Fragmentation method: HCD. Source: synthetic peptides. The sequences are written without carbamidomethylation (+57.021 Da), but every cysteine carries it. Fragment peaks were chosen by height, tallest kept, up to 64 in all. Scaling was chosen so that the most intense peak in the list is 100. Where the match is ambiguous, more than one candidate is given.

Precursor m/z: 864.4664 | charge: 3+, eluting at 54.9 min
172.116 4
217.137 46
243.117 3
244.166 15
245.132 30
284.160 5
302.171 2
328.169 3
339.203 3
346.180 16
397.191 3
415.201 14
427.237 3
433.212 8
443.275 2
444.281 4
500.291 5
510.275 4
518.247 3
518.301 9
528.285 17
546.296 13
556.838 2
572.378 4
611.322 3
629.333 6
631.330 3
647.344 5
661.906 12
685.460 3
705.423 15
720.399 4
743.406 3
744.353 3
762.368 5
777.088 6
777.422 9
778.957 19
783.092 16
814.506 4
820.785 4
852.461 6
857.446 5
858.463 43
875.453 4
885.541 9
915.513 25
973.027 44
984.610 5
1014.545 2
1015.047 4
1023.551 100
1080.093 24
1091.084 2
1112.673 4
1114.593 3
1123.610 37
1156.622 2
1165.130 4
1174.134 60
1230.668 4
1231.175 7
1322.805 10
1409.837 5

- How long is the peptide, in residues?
  It has 23 residues.

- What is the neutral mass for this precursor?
  From (m/z − 1.00728) × 3 we get 2590.377 Da.

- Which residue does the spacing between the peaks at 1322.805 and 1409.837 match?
  Observed 87.032, residue mass 87.032, matched to serine (S).

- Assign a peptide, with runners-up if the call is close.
  1. MLTSLTDLCFSPIQVAEIKSLPK - 0.99

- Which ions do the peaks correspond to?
  * 244.166 = y2 +PK
* 444.281 = y4 +SL
* 572.378 = y5 +K
* 685.460 = y6 +I
* 814.506 = y7 +E
* 885.541 = y8 +A
* 443.275 = y8^2+
* 984.610 = y9 +V
* 1112.673 = y10 +Q
* 556.838 = y10^2+
* 1322.805 = y12 +PI
* 661.906 = y12^2+
* 1409.837 = y13 +S
* 705.423 = y13^2+
* 778.957 = y14^2+ +F
* 915.513 = y16^2+ +LC
* 973.027 = y17^2+ +D
* 1023.551 = y18^2+ +T
* 1080.093 = y19^2+ +L
* 1123.610 = y20^2+ +S
* 1174.134 = y21^2+ +T
* 783.092 = y21^3+
* 1230.668 = y22^2+ +L
* 820.785 = y22^3+
* 245.132 = b2 +ML
* 346.180 = b3 +T
* 433.212 = b4 +S
* 546.296 = b5 +L
* 647.344 = b6 +T
* 762.368 = b7 +D
* 875.453 = b8 +L
* 1014.545 = y18-H2O^2+
* 1015.047 = y18-NH3^2+
* 1165.130 = y21-H2O^2+
* 328.169 = b3-H2O
* 415.201 = b4-H2O
* 528.285 = b5-H2O
* 629.333 = b6-H2O
* 744.353 = b7-H2O
* 857.446 = b8-H2O
* 217.137 = a2
* 518.301 = a5
* 858.463 = p-H2O^3+
* 284.160 = internal LTS-H2O
* 302.171 = internal LTS
* 339.203 = internal PIQ
* 1231.175 = y22^2+ iso1